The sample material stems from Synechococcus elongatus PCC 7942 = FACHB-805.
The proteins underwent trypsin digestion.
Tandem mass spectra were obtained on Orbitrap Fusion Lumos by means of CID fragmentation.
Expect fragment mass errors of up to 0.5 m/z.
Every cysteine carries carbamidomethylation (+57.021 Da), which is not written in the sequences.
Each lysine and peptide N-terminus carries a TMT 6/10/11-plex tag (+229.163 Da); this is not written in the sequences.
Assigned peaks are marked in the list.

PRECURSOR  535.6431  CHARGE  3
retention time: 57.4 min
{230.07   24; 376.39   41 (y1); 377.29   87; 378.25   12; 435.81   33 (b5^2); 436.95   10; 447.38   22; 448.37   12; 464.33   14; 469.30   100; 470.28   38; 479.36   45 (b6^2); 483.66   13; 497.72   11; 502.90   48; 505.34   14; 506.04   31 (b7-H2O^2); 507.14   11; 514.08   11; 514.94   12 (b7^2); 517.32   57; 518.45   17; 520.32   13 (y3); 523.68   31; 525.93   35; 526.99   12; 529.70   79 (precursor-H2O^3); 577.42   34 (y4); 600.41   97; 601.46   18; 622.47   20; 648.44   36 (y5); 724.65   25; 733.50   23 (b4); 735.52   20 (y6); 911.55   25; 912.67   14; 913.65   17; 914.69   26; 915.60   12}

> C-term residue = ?
K (lysine).

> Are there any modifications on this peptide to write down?
Nope.

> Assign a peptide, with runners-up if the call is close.
1. YLVQHSAGSGK (99%)